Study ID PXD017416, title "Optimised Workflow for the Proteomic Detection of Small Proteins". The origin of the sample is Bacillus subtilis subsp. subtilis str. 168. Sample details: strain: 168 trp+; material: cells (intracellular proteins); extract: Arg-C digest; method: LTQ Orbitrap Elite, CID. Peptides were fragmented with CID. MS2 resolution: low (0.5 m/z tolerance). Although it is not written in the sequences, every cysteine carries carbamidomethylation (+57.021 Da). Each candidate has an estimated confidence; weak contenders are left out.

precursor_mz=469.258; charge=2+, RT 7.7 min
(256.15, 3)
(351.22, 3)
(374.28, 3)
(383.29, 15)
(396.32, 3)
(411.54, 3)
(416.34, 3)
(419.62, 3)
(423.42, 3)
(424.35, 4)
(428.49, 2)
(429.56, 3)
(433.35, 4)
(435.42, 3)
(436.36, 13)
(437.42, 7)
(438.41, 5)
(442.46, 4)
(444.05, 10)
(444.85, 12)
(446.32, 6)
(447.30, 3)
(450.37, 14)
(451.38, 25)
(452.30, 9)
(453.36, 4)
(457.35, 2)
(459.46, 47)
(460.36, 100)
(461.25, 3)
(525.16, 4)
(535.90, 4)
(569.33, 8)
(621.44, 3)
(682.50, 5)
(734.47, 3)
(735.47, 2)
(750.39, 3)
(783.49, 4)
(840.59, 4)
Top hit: PGTITPHSK - confident
Modified residues: none
Elemental formula: C41H68N12O13
Monoisotopic mass: 936.5029 Da
Explained intensity: 51%
Bonds covered: 4 of 8
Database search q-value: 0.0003
Protein match: Elongation factor Tu (tuf, P33166)
Position in protein: 298-306
Taxon: Bacillus subtilis
Stretches of unproven order: T5-K9
Peak identities: 569.33 = y5, 682.50 = y6, 783.49 = y7, 840.59 = y8, 256.15 = b3, 450.37 = y4-18, 451.38 = y4-17, 383.29 = y7-18^2, 351.22 = b4-18, 460.36 = prec-18^2